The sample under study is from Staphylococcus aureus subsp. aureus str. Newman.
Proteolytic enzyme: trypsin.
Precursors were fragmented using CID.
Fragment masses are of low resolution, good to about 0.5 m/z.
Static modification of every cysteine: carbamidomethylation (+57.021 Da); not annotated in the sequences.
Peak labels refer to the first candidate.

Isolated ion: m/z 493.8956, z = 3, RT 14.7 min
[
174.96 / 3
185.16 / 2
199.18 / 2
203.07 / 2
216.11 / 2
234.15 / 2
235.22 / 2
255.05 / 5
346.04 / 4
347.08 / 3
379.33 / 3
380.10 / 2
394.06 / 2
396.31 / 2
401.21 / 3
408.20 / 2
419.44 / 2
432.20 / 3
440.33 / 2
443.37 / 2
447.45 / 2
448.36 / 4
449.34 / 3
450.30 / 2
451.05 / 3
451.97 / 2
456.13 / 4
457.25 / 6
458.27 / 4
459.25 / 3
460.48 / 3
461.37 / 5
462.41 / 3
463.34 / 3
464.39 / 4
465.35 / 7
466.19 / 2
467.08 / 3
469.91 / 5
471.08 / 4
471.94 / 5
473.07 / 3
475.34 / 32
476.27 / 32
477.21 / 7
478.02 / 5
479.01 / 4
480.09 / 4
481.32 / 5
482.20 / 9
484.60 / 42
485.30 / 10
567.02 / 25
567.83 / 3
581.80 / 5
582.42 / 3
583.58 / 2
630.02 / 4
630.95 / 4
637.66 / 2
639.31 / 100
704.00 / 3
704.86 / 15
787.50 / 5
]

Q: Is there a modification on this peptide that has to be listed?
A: Modified: yes (a heavy SILAC label on K13).

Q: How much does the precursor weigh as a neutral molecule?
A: That works out to 1478.665 Da: (m/z − 1.00728) × 3.

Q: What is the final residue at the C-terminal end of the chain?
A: K (lysine).

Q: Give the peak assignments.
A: 457.25: y4+; 639.31: y11++; 704.86: y12++; 203.07: b2+; 432.20: b4+; 567.02: b10-H2O++

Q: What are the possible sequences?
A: AMDNHPQQTQSSK(+8.01), confident, 99%

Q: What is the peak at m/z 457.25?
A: Identity of m/z 457.25: y4+ - the last 4 residues (QSSK), charge 1+.

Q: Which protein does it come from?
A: Glutamyl endopeptidase (sspA, P0C1U8), residues 34 to 46; it is shared, with other genes numbering 2.

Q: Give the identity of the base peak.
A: Identity of m/z 639.31: y11++ - the last 11 residues (DNHPQQTQSSK), charge 2+.